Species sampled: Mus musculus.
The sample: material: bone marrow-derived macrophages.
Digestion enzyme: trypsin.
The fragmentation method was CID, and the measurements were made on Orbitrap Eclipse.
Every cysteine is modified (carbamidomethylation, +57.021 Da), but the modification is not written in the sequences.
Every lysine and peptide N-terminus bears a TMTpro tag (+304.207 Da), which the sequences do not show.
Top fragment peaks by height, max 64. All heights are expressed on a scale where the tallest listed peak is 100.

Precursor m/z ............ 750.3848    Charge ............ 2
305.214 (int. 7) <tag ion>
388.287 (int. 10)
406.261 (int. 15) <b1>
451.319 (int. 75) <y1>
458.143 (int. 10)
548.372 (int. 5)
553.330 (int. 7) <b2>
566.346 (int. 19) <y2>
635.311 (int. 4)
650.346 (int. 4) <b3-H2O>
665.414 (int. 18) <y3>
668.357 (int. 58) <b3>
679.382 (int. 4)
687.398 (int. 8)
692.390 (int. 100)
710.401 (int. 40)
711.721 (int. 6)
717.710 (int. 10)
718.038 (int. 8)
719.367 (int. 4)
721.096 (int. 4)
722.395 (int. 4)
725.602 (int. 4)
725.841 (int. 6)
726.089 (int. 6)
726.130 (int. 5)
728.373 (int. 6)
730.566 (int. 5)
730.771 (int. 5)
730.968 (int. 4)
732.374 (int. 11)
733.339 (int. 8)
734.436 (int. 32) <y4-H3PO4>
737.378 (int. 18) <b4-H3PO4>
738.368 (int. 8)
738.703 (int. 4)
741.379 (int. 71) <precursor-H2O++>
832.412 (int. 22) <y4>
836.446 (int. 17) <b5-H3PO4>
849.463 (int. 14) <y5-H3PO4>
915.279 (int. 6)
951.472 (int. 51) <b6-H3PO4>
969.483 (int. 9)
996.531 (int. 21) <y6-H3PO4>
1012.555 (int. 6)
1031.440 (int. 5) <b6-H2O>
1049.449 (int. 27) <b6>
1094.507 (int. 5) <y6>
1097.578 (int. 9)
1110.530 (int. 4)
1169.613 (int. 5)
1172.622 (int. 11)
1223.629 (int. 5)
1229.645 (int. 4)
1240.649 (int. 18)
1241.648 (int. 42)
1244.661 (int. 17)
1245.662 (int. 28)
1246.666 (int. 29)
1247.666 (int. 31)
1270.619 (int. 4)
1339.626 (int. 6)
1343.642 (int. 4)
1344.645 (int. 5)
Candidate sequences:
- TFDS[Phospho]VDK (very strong, 99%)
Modifications: phosphorylation on S4; Formula: C51[13C]14H105N10[15N]4O23P; Bond coverage: 6 of 6; Precursor neutral mass: 1498.755 Da